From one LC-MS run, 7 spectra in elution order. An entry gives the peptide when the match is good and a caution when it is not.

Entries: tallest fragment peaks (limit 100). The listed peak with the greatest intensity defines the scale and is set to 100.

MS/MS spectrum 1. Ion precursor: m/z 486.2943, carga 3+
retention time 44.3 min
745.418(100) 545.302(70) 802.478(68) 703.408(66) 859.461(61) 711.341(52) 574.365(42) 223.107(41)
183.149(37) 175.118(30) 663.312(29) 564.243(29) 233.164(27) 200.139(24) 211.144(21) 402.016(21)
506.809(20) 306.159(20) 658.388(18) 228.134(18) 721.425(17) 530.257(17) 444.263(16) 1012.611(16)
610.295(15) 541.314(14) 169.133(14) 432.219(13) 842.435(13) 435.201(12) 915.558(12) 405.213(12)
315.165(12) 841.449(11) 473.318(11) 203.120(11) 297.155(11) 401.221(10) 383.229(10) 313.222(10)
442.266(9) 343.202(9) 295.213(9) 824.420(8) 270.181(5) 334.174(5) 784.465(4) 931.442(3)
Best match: AKLMPIVETVRAK via the M+1 peak [99%]
Share of listed intensity explained: 29%
Precursor neutral mass: 1455.861 Da (M+1 peak)
Labelled peaks:
  473.318 y4
  574.365 y5
  703.408 y6
  802.478 y7
  915.558 y8
  1012.611 y9
  506.809 y9(2+)
  200.139 b2
  313.222 b3
  444.263 b4
  541.314 b5
  343.202 y6-18(2+)
  784.465 y7-18
  295.213 b3-18

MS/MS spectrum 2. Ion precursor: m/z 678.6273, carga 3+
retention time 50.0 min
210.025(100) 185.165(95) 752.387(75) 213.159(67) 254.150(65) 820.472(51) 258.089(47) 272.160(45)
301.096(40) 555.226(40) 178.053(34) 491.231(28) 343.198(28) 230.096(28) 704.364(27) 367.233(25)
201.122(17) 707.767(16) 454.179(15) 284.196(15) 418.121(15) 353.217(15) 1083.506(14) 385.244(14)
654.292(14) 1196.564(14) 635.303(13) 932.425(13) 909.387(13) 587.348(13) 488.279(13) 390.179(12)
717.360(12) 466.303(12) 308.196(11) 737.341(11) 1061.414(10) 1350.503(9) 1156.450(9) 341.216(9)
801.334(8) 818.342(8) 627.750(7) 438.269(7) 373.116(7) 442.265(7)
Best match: IVATTAPC(+57.02)C(+57.02)SGDMITC(+57.02)M(+15.99)K via the M+2 peak [85%]
Share of listed intensity explained: 38%
Precursor neutral mass: 2032.860 Da (M+2 peak)
Labelled peaks:
  454.179 y3
  555.226 y4
  213.159 b2
  284.196 b3
  385.244 b4
  390.179 y3-64
  491.231 y4-64
  367.233 b4-18
  185.165 a2
  254.150 internal VAT-18
  272.160 internal VAT
  418.121 internal PC(+57.02)C(+57.02)

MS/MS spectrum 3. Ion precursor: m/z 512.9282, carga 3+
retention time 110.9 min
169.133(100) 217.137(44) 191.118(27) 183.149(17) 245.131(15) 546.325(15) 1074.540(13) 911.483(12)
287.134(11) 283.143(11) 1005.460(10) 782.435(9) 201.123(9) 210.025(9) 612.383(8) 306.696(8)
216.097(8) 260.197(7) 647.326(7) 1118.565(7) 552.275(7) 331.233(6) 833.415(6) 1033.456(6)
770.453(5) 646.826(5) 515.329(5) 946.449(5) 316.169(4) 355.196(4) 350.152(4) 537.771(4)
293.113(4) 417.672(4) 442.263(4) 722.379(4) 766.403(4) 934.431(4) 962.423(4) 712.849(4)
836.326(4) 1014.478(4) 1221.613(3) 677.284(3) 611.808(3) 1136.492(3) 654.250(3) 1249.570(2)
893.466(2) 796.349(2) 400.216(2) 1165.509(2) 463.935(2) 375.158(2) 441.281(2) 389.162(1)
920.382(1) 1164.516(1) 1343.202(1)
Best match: LMAFYETISQAIK with a sodium ion in place of a proton (+21.982 Da) (unlocalised) [90%]
Precursor neutral mass: 1535.763 Da
Labelled peaks:
  260.197 y2
  331.233 y3
  546.325 y5
  911.483 y8
  1074.540 y9
  537.771 y9(2+)
  1221.613 y10
  646.826 y11(2+)
  245.131 b2
  316.169 b3
  441.281 y4-18
  442.263 y4-17
  893.466 y8-18
  217.137 a2
  287.134 internal SQA
  350.152 internal MAF
  400.216 internal ISQA
  647.326 y11(2+)+i

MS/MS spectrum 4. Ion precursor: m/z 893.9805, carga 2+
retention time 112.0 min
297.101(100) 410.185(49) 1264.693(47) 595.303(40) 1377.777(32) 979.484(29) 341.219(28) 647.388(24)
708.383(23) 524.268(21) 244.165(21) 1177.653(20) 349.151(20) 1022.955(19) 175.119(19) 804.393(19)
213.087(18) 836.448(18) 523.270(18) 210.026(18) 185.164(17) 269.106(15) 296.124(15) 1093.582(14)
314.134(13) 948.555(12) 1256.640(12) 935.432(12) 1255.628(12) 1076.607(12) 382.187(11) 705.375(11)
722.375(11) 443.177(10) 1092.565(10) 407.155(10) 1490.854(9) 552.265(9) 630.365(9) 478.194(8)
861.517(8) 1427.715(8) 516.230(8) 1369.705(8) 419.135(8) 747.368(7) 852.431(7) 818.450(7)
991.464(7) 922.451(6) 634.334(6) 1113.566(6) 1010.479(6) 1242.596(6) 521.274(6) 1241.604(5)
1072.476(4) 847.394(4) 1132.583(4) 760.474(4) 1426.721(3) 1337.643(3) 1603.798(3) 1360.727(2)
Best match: (+27.99)-MHLLSTQSTIPYVLR [85%]
Share of listed intensity explained: 41%
Precursor neutral mass: 1785.946 Da
Labelled peaks:
  175.119 y1
  647.388 y5
  760.474 y6
  861.517 y7
  948.555 y8
  1076.607 y9
  1177.653 y10
  1264.693 y11
  1377.777 y12
  1490.854 y13
  297.101 b2
  410.185 b3
  523.270 b4
  630.365 y5-17
  269.106 a2
  382.187 a3

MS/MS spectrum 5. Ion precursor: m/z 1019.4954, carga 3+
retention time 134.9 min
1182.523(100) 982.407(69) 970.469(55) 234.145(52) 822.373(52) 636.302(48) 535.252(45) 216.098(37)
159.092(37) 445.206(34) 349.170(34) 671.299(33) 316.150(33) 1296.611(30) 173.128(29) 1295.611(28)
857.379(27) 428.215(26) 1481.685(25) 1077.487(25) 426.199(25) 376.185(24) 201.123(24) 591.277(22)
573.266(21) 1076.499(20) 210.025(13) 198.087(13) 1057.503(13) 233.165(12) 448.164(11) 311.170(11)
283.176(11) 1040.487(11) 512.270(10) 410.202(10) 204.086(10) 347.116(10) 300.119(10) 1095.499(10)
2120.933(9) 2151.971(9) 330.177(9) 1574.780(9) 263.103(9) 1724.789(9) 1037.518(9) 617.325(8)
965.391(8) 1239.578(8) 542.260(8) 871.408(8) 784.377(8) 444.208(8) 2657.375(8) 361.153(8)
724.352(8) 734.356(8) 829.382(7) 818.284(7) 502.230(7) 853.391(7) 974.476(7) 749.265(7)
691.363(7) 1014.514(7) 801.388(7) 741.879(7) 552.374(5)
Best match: GASLDFISLPDSKNEWISIC(+57.02)WTWDSK via the M+1 peak [99%]
Share of listed intensity explained: 81%
Precursor neutral mass: 3055.464 Da (M+1 peak)
Labelled peaks:
  234.145 y2
  349.170 y3
  535.252 y4
  636.302 y5
  822.373 y6
  982.407 y7
  1095.499 y8
  1182.523 y9
  1295.611 y10
  1481.685 y11
  1724.789 y13
  970.469 y15(2+)
  2151.971 y17
  1076.499 y17(2+)
  216.098 b3
  444.208 b5
  591.277 b6
  1574.780 b15
  1037.518 b19(2+)
  965.391 y7-17
  1077.487 y8-18
  198.087 b3-18
  311.170 b4-18
  426.199 b5-18
  573.266 b6-18
  173.128 internal SL-28
  201.123 internal SL
  263.103 internal DF
  300.119 internal PDS
  316.150 internal SLD
  330.177 internal SKN
  347.116 internal C(+57.02)W
  361.153 internal SIC(+57.02)
  376.185 internal LDF
  428.215 internal PDSK
  445.206 internal DSKN
  448.164 internal C(+57.02)WT
  542.260 internal PDSKN
  671.299 internal PDSKNE
  159.092 Imm-W
  1296.611 y10+i

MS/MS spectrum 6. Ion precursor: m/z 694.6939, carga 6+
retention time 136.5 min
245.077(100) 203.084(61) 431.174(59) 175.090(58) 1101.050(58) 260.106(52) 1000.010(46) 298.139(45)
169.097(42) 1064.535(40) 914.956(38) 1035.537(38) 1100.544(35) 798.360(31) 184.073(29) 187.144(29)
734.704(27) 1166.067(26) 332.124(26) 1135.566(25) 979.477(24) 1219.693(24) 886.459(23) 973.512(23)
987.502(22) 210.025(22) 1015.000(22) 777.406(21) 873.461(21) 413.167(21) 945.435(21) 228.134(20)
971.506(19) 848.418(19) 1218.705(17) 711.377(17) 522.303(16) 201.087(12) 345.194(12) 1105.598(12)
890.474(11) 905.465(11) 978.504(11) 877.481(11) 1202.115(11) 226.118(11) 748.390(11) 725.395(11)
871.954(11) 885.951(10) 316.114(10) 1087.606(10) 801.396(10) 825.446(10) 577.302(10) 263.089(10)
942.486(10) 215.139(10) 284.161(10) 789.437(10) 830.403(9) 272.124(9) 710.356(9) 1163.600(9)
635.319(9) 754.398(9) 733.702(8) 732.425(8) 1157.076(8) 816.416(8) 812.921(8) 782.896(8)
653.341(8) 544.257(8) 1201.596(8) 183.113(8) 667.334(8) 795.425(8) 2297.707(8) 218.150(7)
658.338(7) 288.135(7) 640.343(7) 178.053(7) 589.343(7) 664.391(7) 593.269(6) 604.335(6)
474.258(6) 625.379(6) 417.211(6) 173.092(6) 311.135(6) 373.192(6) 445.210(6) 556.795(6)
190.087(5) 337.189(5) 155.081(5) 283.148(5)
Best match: MAGLGLYGHYVRPHVGTYLDEAITSIKGYLDKVLPAED via the M+1 peak [35%]
Precursor neutral mass: 4162.120 Da (M+1 peak)
Labelled peaks:
  263.089 y2
  431.174 y4
  544.257 y5
  886.459 y8
  203.084 b2
  260.106 b3
  373.192 b4
  905.465 b17(2+)
  658.338 b18(3+)
  1101.050 b20(2+)
  245.077 y2-18
  316.114 y3-18
  413.167 y4-18
  754.398 y7-17
  1201.596 y11-18
  816.416 y15-17(2+)
  1157.076 b21-17(2+)
  175.090 a2
  345.194 a4
  228.134 internal GLG
  298.139 internal PAE

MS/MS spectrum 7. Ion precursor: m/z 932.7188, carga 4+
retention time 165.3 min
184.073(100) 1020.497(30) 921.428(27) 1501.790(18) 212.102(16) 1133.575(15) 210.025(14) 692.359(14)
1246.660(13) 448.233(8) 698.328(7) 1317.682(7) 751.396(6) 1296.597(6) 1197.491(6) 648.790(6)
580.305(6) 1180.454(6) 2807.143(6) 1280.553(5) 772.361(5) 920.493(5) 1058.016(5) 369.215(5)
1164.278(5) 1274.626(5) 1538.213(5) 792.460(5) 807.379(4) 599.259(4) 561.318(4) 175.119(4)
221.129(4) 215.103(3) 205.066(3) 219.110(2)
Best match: TFDNSAFEVDAVVFAMGLVPNPSALLVNDMLAMAR via the M+2 peak [85%]
Share of listed intensity explained: 48%
Precursor neutral mass: 3726.846 Da (M+2 peak)
Labelled peaks:
  175.119 y1
  448.233 y4
  561.318 y5
  692.359 y6
  807.379 y7
  921.428 y8
  1020.497 y9
  1133.575 y10
  1246.660 y11
  1501.790 y14
  751.396 y14(2+)
  1197.491 b11
  221.129 a2
  212.102 internal PN
  215.103 internal VD
  369.215 internal PSAL
  580.305 internal PNPSAL

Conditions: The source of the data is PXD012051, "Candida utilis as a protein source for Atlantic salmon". Species: Salmo salar. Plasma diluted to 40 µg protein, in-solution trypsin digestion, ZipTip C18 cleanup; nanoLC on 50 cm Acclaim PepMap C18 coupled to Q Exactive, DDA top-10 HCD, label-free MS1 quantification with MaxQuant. Conditions of this sample: material: blood plasma. Proteolytic enzyme: trypsin. Run on Q Exactive.